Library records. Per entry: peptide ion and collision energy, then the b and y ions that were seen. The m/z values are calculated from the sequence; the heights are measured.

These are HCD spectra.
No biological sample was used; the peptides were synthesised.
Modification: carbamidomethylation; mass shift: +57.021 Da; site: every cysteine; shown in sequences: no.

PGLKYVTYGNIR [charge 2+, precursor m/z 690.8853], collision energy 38
  155.081, 771 <b2>
  175.119, 431 <y1>
  268.166, 293 <b3>
  288.203, 37 <y2>
  396.261, 113 <b4>
  402.246, 21 <y3>
  459.267, 90 <y4>
  490.266, 19 <b9++>
  557.306, 42 <y9++>
  559.324, 80 <b5>
  622.331, 156 <y5>
  642.359, 12 <y11++>
  658.392, 38 <b6>
  723.378, 535 <y6>
  822.447, 685 <y7>
  979.525, 9 <b9>
  985.510, 999 <y8>
  1113.605, 252 <y9>
  1226.689, 32 <y10>
  1283.711, 64 <y11>

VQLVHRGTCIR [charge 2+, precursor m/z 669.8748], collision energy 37
  175.119, 554 <y1>
  228.134, 999 <b2>
  288.203, 66 <y2>
  341.218, 423 <b3>
  381.706, 28 <y6++>
  440.287, 39 <b4>
  448.234, 25 <y3>
  450.235, 85 <y7++>
  499.769, 61 <y8++>
  526.277, 72 <b9++>
  549.281, 38 <y4>
  556.311, 76 <y9++>
  577.346, 47 <b5>
  582.819, 34 <b10++>
  606.303, 381 <y5>
  620.341, 88 <y10++>
  733.447, 81 <b6>
  891.516, 32 <b8>
  899.463, 47 <y7>
  1051.547, 121 <b9>
  1164.631, 63 <b10>

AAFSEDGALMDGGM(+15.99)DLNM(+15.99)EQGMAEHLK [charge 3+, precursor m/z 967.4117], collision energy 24
  143.081, 190 <b2>
  147.113, 133 <y1>
  260.197, 93 <y2>
  290.150, 365 <b3>
  377.182, 250 <b4>
  397.256, 115 <y3>
  506.225, 135 <b5>
  526.298, 56 <y4>
  595.271, 65 <y10++>
  597.336, 116 <y5>
  621.251, 199 <b6>
  652.292, 151 <y11++>
  678.273, 91 <b7>
  708.834, 108 <y12++>
  728.376, 38 <y6>
  749.310, 242 <b8>
  766.348, 47 <y13++>
  785.397, 174 <y7>
  862.394, 200 <b9>
  868.376, 57 <y15++>
  896.887, 341 <y16++>
  913.456, 122 <y8>
  954.400, 455 <y17++>
  1019.920, 999 <y18++>
  1042.499, 105 <y9>
  1076.463, 882 <y19++>
  1111.981, 248 <y20++>
  1140.492, 775 <y21++>
  1189.534, 159 <y10>
  1198.005, 779 <y22++>
  1262.527, 341 <y23++>
  1303.577, 127 <y11>
  1306.043, 590 <y24++>
  1379.577, 71 <y25++>
  1416.661, 78 <y12>
  1531.688, 53 <y13>

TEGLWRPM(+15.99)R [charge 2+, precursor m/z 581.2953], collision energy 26
  175.119, 177 <y1>
  231.098, 198 <b2>
  288.119, 164 <b3>
  322.154, 26 <y2>
  401.203, 54 <b4>
  419.207, 152 <y3>
  466.250, 999 <y7++>
  743.383, 163 <b6>
  987.472, 122 <b8>

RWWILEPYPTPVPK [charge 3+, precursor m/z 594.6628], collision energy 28
  147.113, 29 <y1>
  244.166, 195 <y2>
  265.137, 9 <b3++>
  319.697, 181 <y6++>
  321.679, 35 <b4++>
  343.188, 19 <b2>
  378.221, 57 <b5++>
  401.229, 34 <y7++>
  440.287, 169 <y4>
  442.742, 65 <b6++>
  449.755, 347 <y8++>
  491.269, 19 <b7++>
  514.277, 19 <y9++>
  529.267, 116 <b3>
  541.334, 41 <y5>
  572.801, 8 <b8++>
  638.387, 999 <y6>
  642.351, 578 <b4>
  755.435, 502 <b5>
  769.911, 7 <b12++>
  801.451, 103 <y7>
  884.478, 944 <b6>
  898.503, 599 <y8>
  981.531, 9 <b7>
  1027.546, 41 <y9>
  1140.630, 8 <y10>
  1144.594, 65 <b8>

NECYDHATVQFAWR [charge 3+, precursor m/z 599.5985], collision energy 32
  175.119, 217 <y1>
  244.093, 245 <b2>
  361.198, 225 <y2>
  404.123, 47 <b3>
  432.235, 513 <y3>
  496.182, 47 <b8++>
  558.291, 294 <y9++>
  615.804, 127 <y10++>
  697.336, 128 <y11++>
  707.362, 999 <y5>
  777.351, 840 <y12++>
  806.431, 433 <y6>
  841.873, 173 <y13++>
  907.478, 722 <y7>
  978.516, 598 <y8>
  991.357, 49 <b8>
  1115.574, 128 <y9>
  1230.601, 124 <y10>

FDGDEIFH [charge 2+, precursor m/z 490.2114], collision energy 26
  156.077, 315 <y1>
  263.103, 151 <b2>
  303.145, 199 <y2>
  320.124, 25 <b3>
  359.164, 7 <y6++>
  416.229, 75 <y3>
  416.677, 59 <y7++>
  435.151, 40 <b4>
  545.272, 90 <y4>
  564.194, 17 <b5>
  660.299, 86 <y5>
  677.278, 65 <b6>
  717.320, 295 <y6>
  824.346, 11 <b7>
  832.347, 999 <y7>

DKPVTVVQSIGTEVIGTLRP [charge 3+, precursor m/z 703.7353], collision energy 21
  116.071, 466 <y1>
  244.129, 88 <b2>
  272.166, 192 <y5++>
  272.172, 192 <y2>
  370.221, 58 <b7++>
  385.256, 74 <y3>
  434.250, 87 <b8++>
  440.250, 51 <b4>
  477.766, 148 <b9++>
  486.303, 250 <y4>
  534.308, 138 <b10++>
  543.325, 980 <y5>
  562.819, 164 <b11++>
  613.343, 100 <b12++>
  640.366, 121 <b6>
  656.409, 636 <y6>
  677.864, 564 <b13++>
  685.886, 81 <y13++>
  727.398, 718 <b14++>
  739.435, 136 <b7>
  755.477, 263 <y7>
  783.940, 513 <b15++>
  812.451, 194 <b16++>
  867.493, 78 <b8>
  884.520, 121 <y8>
  954.525, 70 <b9>
  985.568, 82 <y9>
  997.568, 999 <b19++>
  997.586, 999 <y19++>
  1042.589, 279 <y10>

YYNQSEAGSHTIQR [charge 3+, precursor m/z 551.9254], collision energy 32
  175.119, 221 <y1>
  303.178, 190 <y2>
  327.134, 387 <b2>
  327.688, 127 <y5++>
  371.204, 46 <y6++>
  399.714, 220 <y7++>
  416.262, 201 <y3>
  435.233, 407 <y8++>
  441.177, 162 <b3>
  499.754, 186 <y9++>
  517.309, 453 <y4>
  543.270, 815 <y10++>
  569.233, 50 <b10++>
  569.235, 50 <b4>
  607.300, 250 <y11++>
  654.368, 324 <y5>
  664.321, 999 <y12++>
  741.400, 248 <y6>
  745.853, 357 <y13++>
  798.422, 706 <y7>
  869.459, 681 <y8>
  998.501, 404 <y9>
  1085.533, 713 <y10>
  1213.592, 26 <y11>

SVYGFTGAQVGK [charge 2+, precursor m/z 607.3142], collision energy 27
  147.113, 22 <y1>
  187.108, 392 <b2>
  204.134, 137 <y2>
  303.203, 85 <y3>
  350.171, 82 <b3>
  404.222, 58 <y8++>
  407.193, 78 <b4>
  431.261, 53 <y4>
  502.298, 51 <y5>
  514.264, 475 <y10++>
  559.320, 365 <y6>
  655.309, 16 <b6>
  660.367, 621 <y7>
  807.436, 344 <y8>
  864.457, 906 <y9>
  911.426, 16 <b9>
  1010.494, 33 <b10>
  1027.521, 999 <y10>

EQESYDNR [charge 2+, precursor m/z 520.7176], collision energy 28
  175.119, 128 <y1>
  258.108, 256 <b2>
  289.162, 350 <y2>
  404.189, 722 <y3>
  567.252, 496 <y4>
  654.284, 730 <y5>
  783.327, 999 <y6>

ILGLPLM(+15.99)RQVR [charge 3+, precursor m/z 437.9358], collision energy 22
  175.119, 4 <y1>
  227.175, 82 <b2>
  284.197, 19 <b3>
  397.281, 4 <b4>
  409.737, 1 <y6++>
  458.263, 85 <y7++>
  514.805, 14 <y8++>
  543.316, 999 <y9++>
  599.858, 289 <y10++>

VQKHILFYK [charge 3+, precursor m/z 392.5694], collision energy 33
  147.113, 999 <y1>
  228.134, 240 <b2>
  247.148, 62 <b4++>
  303.690, 54 <b5++>
  310.176, 944 <y2>
  410.739, 367 <y6++>
  433.766, 59 <b7++>
  457.245, 651 <y3>
  474.787, 105 <y7++>
  493.288, 106 <b4>
  538.816, 109 <y8++>
  570.329, 602 <y4>
  606.372, 89 <b5>
  683.413, 245 <y5>
  820.472, 301 <y6>

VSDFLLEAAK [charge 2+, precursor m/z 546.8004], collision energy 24
  147.113, 183 <y1>
  187.108, 657 <b2>
  302.135, 184 <b3>
  418.230, 150 <y4>
  531.314, 367 <y5>
  562.287, 108 <b5>
  644.398, 384 <y6>
  791.466, 352 <y7>
  906.493, 999 <y8>
  993.525, 941 <y9>